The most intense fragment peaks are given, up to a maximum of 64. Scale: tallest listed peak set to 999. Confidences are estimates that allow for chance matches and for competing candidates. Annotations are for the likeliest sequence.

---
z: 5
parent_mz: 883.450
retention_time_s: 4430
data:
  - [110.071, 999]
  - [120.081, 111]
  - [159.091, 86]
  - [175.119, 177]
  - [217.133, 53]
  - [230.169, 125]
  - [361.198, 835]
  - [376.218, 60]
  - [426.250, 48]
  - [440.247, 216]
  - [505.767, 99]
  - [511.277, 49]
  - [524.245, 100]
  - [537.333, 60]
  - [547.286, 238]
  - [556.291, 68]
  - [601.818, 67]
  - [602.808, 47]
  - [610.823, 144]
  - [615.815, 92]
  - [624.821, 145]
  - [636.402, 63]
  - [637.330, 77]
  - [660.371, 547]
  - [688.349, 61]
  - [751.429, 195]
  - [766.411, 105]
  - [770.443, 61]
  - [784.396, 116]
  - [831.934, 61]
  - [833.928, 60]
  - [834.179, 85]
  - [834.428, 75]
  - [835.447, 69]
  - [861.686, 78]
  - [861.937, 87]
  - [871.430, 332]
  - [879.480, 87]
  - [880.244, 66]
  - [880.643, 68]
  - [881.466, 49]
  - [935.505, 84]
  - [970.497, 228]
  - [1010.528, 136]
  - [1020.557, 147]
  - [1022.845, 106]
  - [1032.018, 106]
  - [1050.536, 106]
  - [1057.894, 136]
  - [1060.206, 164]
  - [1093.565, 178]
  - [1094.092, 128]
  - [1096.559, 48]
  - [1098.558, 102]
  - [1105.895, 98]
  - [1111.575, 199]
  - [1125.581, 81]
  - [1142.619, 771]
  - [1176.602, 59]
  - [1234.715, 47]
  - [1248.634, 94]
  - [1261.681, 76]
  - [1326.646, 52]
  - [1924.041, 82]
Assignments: y1 (175.12) | y4 (524.25) | y5 (637.33) | y6 (784.40) | y7 (871.43) | y8 (970.50) | y9 (1098.56) | y21++ (1326.65) | b9++ (660.37) | b11++ (766.41) | b11+++ (511.28) | b12++ (831.93) | b13++ (881.47) | b15++ (1032.02) | b15+++ (688.35) | b24+++ (1060.21) | b25+++ (1105.90) | y18-H2O++ (1093.57) | imm. H (110.07) | imm. F (120.08) | imm. W (159.09) | whole tag (230.17)
Assignment: RNPQTHLK(+229.16)DPDMVWDFWSLRPESLHQVSFLFSDR (confidence 90%)
Molecular formula: C198[13C]4H299N54[15N]O55S
Theoretical neutral mass: 4412.2116 Da
Intensity explained: 42%
Backbone bonds with an ion: 13 of 33
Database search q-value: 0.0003
Neutral mass: 4412.214 Da
Order not shown by the fragments: R1-D9, P10-D11, W14-D15, F16-L24, F31-D33

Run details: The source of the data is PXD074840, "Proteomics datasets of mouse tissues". Origin (species): Mus musculus. Sample details: strain: C57BL/6N; sex: male and female mixed in TMT set. Peptides were generated by digestion with trypsin. Instrument used: Orbitrap Exploris 240. Fragmentation used: HCD.